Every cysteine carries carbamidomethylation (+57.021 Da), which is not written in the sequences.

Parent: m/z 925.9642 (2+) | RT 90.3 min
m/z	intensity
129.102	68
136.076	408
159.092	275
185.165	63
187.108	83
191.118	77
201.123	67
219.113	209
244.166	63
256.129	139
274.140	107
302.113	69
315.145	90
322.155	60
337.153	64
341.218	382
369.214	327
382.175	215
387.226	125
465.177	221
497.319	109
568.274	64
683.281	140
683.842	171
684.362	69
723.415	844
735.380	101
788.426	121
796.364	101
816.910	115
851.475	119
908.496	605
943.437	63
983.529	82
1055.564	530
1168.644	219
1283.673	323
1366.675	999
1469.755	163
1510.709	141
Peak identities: 244.166 (y(2)); 341.218 (y(3)); 497.319 (y(4)); 723.415 (y(6)); 851.475 (y(7)); 908.496 (y(8)); 1055.564 (y(9)); 1168.644 (y(10)); 1283.673 (y(11)); 1469.755 (y(12)); 735.380 (y(12)^2); 816.910 (y(13)^2); 219.113 (b(2)); 382.175 (b(3)); 683.281 (b(5)); 796.364 (b(6)); 943.437 (b(7)); 1510.709 (b(12)); 129.102 (y(1)-18); 191.118 (a(2)); 302.113 (int. WD); 465.177 (int. YWD); 136.076 (imm. Y); 159.092 (imm. W)
ID: FAYWDLFGQPERPPK, probability 99%
Theoretical neutral mass: 1849.9152 Da
Precursor mass error: -0.7 ppm

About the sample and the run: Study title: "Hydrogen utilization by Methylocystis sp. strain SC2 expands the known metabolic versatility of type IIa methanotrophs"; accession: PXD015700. Species sampled: Methylocystis hydrogenophila. Conditions of this sample: strain: SC2; material: cells. The digesting enzyme was trypsin. MS/MS acquired on Q Exactive.